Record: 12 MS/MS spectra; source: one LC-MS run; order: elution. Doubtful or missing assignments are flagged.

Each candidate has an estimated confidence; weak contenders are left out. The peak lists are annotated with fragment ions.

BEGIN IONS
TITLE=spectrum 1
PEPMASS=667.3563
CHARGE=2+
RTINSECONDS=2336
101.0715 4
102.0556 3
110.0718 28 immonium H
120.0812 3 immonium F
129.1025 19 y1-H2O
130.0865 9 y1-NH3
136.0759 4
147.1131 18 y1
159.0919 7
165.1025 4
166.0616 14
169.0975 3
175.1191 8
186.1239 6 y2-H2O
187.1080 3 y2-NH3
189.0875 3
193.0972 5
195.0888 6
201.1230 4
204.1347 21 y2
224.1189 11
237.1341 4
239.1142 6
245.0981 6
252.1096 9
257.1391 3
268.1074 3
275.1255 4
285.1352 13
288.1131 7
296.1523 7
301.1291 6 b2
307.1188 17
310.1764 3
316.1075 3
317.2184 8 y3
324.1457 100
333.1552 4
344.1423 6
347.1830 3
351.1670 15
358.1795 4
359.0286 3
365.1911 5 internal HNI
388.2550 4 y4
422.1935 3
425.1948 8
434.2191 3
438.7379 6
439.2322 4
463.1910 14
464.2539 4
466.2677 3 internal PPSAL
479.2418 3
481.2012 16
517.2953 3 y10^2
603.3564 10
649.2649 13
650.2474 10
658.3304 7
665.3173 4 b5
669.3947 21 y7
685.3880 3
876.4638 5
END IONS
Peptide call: FH[+15.9949]HNIPPSALGK
Confidence in the match: 30%
Could also be: FHH[+15.9949]NIPPSALGK (confidence 20%)

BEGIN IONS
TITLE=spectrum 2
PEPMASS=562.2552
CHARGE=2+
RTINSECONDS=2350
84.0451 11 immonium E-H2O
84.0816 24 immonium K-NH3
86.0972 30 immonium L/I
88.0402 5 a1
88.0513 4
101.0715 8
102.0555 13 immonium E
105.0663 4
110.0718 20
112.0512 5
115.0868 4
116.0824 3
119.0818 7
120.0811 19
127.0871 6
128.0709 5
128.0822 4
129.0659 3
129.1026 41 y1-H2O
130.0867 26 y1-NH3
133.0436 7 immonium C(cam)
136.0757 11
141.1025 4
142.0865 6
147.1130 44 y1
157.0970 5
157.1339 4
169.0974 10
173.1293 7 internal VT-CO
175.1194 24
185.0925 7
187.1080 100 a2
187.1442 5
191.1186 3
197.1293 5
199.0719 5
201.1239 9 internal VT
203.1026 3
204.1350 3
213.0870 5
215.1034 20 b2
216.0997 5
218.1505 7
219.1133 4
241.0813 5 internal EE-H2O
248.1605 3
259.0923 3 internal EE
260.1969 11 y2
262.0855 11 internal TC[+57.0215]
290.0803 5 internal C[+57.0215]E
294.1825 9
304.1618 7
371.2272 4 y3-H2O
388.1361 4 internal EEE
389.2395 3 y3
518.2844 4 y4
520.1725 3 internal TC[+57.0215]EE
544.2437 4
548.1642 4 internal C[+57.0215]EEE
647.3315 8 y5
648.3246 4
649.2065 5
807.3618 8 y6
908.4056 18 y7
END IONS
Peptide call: DVTC[+57.0215]EEEIK isolated at M+1
Confidence in the match: 99%
Intensity explained: 64% | Residues whose order the peaks leave open: D1-V2

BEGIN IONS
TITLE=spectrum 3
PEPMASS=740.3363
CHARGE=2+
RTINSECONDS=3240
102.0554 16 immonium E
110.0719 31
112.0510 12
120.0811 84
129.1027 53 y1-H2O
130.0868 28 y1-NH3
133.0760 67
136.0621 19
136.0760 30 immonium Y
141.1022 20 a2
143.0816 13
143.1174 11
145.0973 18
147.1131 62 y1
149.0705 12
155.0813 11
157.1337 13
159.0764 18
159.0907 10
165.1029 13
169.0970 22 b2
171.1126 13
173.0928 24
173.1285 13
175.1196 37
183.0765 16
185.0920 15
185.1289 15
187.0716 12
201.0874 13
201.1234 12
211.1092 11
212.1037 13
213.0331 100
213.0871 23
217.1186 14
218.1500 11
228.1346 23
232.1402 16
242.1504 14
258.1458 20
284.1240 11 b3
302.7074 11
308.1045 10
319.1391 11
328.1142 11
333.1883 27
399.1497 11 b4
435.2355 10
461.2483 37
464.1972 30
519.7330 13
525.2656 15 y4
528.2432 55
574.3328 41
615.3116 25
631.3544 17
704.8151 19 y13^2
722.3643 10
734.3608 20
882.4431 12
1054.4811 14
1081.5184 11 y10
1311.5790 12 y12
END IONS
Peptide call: APDN[+0.9840]GGDVEVTNYK
Confidence in the match: 80%

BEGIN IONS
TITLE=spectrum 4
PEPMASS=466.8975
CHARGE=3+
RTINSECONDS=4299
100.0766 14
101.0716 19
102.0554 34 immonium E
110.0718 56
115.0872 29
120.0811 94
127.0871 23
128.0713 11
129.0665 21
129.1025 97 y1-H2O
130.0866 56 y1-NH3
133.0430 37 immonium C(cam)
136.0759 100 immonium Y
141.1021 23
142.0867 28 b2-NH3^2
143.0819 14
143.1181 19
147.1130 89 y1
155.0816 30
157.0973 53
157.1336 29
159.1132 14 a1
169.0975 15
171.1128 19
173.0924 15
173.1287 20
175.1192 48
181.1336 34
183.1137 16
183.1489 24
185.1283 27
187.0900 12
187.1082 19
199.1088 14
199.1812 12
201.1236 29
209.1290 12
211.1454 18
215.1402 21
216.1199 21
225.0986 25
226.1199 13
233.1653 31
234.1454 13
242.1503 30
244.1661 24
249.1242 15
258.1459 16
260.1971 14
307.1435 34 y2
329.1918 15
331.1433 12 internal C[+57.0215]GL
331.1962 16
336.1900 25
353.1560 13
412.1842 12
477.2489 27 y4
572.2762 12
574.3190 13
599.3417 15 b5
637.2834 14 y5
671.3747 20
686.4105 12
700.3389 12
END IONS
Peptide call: K[+58.0055]IIGEYC[+57.0215]GLC[+57.0215]K
Confidence in the match: 70%

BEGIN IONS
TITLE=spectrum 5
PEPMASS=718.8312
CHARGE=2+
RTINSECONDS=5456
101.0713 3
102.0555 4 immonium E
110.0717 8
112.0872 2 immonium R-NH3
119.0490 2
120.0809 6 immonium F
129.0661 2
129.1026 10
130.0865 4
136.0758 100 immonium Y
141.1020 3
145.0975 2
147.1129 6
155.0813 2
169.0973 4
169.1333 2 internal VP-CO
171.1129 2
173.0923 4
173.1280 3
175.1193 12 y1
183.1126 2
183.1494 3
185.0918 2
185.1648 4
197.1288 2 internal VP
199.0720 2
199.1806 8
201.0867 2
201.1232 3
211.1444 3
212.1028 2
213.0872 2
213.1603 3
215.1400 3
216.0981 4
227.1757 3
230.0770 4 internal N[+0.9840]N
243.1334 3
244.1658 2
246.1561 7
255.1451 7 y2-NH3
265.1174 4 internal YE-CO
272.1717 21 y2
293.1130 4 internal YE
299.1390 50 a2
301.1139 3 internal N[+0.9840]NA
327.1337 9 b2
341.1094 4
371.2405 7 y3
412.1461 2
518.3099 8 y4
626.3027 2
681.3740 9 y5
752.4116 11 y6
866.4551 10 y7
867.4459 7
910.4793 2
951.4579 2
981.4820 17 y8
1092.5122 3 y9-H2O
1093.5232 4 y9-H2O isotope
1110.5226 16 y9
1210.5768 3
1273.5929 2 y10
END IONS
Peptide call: YYEN[+0.9840]NAYFVPR
Confidence in the match: 75%
Could also be: YYENN[+0.9840]AYFVPR (confidence 25%)

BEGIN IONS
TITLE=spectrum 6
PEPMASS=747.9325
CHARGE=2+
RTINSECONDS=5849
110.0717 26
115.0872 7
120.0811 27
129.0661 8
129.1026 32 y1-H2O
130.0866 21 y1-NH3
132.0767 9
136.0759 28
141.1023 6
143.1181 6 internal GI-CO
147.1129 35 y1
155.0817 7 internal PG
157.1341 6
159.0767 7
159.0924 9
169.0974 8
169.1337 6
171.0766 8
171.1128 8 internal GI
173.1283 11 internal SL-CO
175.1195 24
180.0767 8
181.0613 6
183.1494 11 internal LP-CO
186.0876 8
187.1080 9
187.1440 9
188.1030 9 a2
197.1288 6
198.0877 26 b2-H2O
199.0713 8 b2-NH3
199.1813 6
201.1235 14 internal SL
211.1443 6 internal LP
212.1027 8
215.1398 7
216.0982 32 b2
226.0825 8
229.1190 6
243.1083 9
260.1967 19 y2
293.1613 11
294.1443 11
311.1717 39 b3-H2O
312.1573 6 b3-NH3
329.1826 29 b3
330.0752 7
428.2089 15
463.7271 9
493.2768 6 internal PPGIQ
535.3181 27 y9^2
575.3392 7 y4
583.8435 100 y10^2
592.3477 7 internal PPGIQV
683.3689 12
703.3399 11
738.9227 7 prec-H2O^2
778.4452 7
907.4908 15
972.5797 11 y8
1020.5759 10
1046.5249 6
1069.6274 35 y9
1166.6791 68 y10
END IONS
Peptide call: QSLPPGIQVK[+58.0055]ELK
Confidence in the match: 75%

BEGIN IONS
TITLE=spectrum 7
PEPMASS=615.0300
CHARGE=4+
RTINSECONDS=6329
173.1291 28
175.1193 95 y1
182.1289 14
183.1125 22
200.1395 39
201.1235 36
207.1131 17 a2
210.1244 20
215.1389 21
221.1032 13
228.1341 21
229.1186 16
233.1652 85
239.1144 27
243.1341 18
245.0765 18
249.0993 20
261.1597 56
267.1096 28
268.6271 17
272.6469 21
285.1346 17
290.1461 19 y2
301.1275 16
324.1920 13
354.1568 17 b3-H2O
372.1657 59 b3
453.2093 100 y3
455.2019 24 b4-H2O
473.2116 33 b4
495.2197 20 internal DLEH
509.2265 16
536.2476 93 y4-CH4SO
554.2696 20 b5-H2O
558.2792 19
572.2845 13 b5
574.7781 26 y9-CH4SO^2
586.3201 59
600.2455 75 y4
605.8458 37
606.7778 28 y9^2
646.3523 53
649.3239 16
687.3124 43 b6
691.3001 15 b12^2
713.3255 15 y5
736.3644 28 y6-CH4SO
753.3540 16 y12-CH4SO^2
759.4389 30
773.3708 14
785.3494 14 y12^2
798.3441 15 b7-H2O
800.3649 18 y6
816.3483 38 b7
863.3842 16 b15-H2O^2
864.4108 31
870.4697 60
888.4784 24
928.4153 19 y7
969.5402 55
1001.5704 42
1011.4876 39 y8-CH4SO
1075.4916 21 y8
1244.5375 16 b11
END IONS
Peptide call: AYHTVDEADLEHFQSLM[+15.9949]YDR isolated at M+1
Confidence in the match: 99%
Intensity explained: 48% | Residues whose order the peaks leave open: A1-H3, D9-E11

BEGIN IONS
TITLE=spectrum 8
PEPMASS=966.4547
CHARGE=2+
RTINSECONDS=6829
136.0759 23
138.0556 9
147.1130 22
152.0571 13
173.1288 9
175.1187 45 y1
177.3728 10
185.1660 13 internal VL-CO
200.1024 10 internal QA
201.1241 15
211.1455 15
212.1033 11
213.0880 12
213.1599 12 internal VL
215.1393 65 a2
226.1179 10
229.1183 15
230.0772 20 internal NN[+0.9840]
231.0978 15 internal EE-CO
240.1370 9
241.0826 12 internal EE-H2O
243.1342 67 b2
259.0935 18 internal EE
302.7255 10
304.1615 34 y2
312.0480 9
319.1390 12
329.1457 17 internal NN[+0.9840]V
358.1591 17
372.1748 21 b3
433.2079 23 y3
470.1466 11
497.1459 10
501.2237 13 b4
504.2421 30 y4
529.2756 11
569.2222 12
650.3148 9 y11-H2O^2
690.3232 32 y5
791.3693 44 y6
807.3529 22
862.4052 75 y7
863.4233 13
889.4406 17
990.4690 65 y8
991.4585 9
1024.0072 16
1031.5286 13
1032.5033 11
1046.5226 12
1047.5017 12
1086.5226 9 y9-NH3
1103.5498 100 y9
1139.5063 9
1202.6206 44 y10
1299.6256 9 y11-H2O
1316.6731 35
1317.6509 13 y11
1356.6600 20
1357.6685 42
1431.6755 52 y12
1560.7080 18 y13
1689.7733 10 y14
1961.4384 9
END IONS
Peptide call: LEEENN[+0.9840]VLQATWAEER
Confidence in the match: 50%
Could also be: LEEEN[+0.9840]NVLQATWAEER (confidence 50%)

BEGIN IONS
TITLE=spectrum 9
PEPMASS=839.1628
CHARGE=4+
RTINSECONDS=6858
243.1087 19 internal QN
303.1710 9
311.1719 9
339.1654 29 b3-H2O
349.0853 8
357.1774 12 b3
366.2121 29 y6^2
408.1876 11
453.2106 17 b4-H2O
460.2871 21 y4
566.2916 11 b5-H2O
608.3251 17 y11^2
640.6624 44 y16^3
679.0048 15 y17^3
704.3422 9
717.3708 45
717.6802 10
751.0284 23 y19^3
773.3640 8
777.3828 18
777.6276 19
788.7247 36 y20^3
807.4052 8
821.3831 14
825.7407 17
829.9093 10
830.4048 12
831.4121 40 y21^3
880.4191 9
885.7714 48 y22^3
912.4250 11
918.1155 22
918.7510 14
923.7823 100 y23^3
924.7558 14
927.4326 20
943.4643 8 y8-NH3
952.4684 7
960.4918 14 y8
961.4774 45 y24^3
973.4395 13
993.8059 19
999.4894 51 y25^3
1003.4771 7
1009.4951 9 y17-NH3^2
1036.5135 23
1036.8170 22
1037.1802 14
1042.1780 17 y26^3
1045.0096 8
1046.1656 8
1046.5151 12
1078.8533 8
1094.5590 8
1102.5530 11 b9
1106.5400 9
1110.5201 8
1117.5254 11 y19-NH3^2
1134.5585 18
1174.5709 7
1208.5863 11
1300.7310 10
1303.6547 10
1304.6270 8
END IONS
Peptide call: EVQNLNYQLTDDQRQYEAALNDRDATLR isolated at M+1
Confidence in the match: 98%
Intensity explained: 54% | Residues whose order the peaks leave open: E1-V2, T10-D11, Q13-E17, A18-L20, N21-D22, R23-D24, A25-R28

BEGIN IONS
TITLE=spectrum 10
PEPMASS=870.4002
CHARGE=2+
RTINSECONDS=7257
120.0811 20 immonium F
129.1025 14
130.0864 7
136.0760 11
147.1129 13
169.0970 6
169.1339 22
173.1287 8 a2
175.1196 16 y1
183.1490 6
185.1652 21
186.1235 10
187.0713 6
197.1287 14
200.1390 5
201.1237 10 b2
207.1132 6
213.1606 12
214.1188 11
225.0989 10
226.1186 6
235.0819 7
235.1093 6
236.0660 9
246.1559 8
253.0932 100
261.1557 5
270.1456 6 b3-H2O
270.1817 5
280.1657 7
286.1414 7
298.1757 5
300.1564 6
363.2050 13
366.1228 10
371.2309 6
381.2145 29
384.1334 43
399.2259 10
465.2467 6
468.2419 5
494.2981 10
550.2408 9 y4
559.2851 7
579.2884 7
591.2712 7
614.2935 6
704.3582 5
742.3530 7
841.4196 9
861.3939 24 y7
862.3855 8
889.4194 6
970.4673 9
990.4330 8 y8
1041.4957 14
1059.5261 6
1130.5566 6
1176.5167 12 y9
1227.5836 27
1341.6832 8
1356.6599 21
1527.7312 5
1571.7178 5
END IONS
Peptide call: SLSFQWEPVDC[+57.0215]SQR isolated at M+1
Confidence in the match: 90%
Intensity explained: 15% | Residues whose order the peaks leave open: S1-L2, S3-Q5, P8-D10, C11-Q13

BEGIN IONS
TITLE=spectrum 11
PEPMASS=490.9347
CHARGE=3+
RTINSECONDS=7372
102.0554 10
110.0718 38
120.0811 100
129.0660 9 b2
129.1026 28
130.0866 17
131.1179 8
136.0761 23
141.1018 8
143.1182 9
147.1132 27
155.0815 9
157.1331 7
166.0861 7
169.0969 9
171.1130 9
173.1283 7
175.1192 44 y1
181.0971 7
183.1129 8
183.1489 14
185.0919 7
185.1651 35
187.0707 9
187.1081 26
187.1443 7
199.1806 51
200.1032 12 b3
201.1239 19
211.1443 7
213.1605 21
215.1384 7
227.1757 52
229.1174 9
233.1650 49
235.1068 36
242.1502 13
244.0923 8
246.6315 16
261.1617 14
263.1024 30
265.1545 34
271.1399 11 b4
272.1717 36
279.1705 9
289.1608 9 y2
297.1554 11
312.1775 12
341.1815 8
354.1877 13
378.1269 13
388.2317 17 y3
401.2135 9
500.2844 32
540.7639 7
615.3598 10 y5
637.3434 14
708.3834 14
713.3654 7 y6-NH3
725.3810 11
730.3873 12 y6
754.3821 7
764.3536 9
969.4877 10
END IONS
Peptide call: AGAAAVDAIDNLVNR isolated at M+1
Confidence in the match: 80%

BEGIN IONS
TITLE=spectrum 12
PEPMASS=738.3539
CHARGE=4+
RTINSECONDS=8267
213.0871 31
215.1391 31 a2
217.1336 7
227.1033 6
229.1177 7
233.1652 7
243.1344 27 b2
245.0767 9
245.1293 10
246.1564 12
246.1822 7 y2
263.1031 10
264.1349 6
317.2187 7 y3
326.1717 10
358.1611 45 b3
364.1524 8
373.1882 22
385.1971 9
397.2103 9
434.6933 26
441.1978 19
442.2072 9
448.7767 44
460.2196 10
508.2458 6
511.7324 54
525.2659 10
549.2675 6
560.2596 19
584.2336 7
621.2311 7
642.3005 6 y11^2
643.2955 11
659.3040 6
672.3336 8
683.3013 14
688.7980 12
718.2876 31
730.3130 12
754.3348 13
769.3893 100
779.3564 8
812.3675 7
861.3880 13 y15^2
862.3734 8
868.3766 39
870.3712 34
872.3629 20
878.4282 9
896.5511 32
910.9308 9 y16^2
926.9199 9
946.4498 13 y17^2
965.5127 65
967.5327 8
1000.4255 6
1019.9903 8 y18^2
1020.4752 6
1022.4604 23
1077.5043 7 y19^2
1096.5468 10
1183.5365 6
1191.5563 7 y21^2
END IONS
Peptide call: LEDLPDLDFAVVSHDHYDHLDADAVK isolated at M+1
Confidence in the match: 90%
Intensity explained: 17% | Residues whose order the peaks leave open: L1-E2, L4-P5, D6-L7, V12-D15, H16-D23, V25-K26

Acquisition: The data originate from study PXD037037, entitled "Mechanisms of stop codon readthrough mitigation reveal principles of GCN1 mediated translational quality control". Species in the dataset: Caenorhabditis elegans and Homo sapiens. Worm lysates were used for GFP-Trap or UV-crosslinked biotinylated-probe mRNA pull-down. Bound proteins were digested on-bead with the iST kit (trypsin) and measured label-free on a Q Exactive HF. The proteins were cleaved with trypsin. Acquisition: HCD on Q Exactive HF.